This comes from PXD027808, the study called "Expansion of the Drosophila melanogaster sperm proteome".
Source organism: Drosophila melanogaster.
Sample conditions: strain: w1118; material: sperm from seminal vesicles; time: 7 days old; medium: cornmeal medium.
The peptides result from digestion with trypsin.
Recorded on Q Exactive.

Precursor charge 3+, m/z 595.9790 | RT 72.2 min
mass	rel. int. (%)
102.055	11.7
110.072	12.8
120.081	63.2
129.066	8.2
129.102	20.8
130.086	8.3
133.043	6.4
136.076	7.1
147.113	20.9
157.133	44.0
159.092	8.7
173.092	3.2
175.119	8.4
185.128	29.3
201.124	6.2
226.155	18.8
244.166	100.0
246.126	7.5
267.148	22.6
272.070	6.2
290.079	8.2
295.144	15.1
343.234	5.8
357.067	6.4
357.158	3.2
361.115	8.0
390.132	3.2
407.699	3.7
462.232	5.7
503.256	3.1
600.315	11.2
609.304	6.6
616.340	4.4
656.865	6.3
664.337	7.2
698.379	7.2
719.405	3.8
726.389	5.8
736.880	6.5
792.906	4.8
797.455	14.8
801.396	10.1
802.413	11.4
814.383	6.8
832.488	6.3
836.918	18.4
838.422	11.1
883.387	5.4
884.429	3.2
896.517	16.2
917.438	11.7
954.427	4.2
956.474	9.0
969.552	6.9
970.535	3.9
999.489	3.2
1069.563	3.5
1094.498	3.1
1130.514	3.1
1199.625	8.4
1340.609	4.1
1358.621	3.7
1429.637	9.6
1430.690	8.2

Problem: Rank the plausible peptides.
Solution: IAEC(cam)ITEHLQTFVPK
Assignment confidence: very strong

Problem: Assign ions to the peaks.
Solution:
- 147.11: y1 +K
- 244.17: y2 +P
- 343.23: y3 +V
- 719.41: y6 +QTF
- 832.49: y7 +L
- 969.55: y8 +H
- 1199.63: y10 +TE
- 600.32: y10²⁺
- 656.87: y11²⁺ +I
- 736.88: y12²⁺ +C(cam)
- 801.40: y13²⁺ +E
- 836.92: y14²⁺ +A
- 185.13: b2 +IA
- 954.43: b8
- 129.10: y1-H2O
- 130.09: y1-NH3
- 226.16: y2-H2O
- 157.13: a2
- 272.07: internal EC(cam)-H2O
- 290.08: internal EC(cam)
- 361.12: internal AEC(cam)
- 102.06: imm E
- 110.07: imm H
- 120.08: imm F
- 133.04: imm C(cam)

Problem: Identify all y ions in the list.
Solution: y1, y2, y3, y6, y7, y8, y10, y11, y12, y13 and y14.

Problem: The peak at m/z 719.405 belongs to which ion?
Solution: The identity of the m/z 719.405 peak is y6: the last 6 residues (QTFVPK), charge 1+.